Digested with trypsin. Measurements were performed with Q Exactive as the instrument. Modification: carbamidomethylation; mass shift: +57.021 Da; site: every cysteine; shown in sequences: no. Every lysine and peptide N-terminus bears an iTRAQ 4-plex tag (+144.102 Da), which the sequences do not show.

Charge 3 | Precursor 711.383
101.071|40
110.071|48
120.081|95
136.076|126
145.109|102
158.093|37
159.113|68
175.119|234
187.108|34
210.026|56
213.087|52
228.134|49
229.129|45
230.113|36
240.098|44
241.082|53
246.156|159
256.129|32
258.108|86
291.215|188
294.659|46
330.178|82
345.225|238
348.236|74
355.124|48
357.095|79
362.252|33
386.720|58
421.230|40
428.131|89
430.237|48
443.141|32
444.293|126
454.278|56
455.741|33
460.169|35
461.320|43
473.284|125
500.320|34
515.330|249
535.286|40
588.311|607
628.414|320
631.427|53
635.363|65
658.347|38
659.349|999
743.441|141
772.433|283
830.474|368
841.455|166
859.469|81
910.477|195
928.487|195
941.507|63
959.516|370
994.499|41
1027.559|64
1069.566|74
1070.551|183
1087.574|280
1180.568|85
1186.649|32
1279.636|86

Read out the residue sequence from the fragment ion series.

The precursor sits at m/z 711.383 with charge 3+, so the neutral mass is 2131.127 Da.

y series from the C-terminal end, starting value H2O + H+ (19.018):
y1 175.119: +156.101 = R
y 444.293: +269.174 = a gap (could be L/I + R, in either order)
y 515.330: +71.037 = A
y 628.414: +113.084 = L/I
y 743.441: +115.027 = D
y 830.474: +87.033 = S
y 959.516: +129.042 = E
y 1087.574: +128.058 = Q
y 1186.649: +99.075 = V
MH+ minus the last y ion: 945.49 = a gap, not read here

The b series is read from the N-terminus and starts from a proton (1.007):
b1 246.156: +245.149 = T with the terminal +144.10
b2 345.225: +99.069 = V
b3 473.284: +128.059 = Q
b4 588.311: +115.027 = D
b5 659.349: +71.038 = A
b6 772.433: +113.084 = L/I
b7 859.469: +87.036 = S

Given the precursor mass, the b ion at 859.469 and the y ion at 1186.649 break bonds that are 87.02 apart: S

Together the steps give TVQDALSSVQESDLA(269.174 Da)R, with each open stretch written as its mass. Read L as L or I.

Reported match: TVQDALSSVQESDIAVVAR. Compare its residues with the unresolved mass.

Gap 269.174 -> VVA (269.174)
The whole peptide comes to 2131.124 Da, against 2131.127 measured.

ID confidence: secure
Peak annotations: 175.119 = y(1) | 444.293 = y(4) | 515.330 = y(5) | 628.414 = y(6) | 743.441 = y(7) | 830.474 = y(8) | 959.516 = y(9) | 1087.574 = y(10) | 1186.649 = y(11) | 246.156 = b(1) | 345.225 = b(2) | 473.284 = b(3) | 588.311 = b(4) | 659.349 = b(5) | 772.433 = b(6) | 859.469 = b(7) | 158.093 = y(1)-NH3 | 229.129 = y(2)-NH3 | 941.507 = y(9)-H2O | 1069.566 = y(10)-H2O | 1070.551 = y(10)-NH3 | 535.286 = y(10)-H2O(2+) | 841.455 = b(7)-H2O | 928.487 = b(8)-H2O | 1027.559 = b(9)-H2O | 159.113 = internal SV-CO | 187.108 = internal SV | 228.134 = internal VQ | 230.113 = internal QE-CO | 240.098 = internal QE-H2O | 258.108 = internal QE | 460.169 = internal QESD | 101.071 = imm Q | 145.109 = whole tag